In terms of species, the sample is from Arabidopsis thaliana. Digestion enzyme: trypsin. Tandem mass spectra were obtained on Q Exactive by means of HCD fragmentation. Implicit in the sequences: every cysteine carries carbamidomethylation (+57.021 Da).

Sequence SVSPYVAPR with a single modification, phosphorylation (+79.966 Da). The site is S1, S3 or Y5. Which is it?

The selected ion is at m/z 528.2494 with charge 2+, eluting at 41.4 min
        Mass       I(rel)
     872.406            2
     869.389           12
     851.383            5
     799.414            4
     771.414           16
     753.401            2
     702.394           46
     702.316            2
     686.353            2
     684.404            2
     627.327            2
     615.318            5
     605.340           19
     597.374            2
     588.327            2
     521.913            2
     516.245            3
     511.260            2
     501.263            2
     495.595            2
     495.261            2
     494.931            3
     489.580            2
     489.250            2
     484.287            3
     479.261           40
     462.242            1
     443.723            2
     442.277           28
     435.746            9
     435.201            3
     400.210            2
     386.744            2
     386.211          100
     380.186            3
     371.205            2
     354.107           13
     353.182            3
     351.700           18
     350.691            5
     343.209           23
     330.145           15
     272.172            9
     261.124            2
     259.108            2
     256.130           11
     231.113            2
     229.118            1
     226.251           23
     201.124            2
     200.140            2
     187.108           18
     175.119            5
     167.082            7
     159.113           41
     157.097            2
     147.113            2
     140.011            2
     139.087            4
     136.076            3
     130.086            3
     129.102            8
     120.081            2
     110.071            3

Answer: S3 (SVS[Phospho]PYVAPR). b2 at 187.108, y7++ at 435.201 and y7 at 869.389 can be explained by S3 but not by S1. Localization to S3 is in line with y6++ at 351.700, y5 at 605.340 and y6 at 702.394; localization to Y5 is not.

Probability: 99%
Annotation: 386.211: y7-H3PO4++ | 702.394: y6 | 159.113: a2 | 479.261: precursor-H3PO4++ | 442.277: y4 | 343.209: y3 | 605.340: y5 | 187.108: b2 | 351.700: y6++ | 771.414: y7-H3PO4 | 354.107: b3 | 869.389: y7 | 256.130: b3-H3PO4 | 272.172: y2 | 435.746: y8-H3PO4++ | 615.318: b6-H3PO4 | 851.383: y7-H2O | 175.119: y1 | 353.182: b4-H3PO4 | 435.201: y7++ | 136.076: imm(Y) | 516.245: b5-H3PO4 | 686.353: b7-H3PO4 | 261.124: internal PY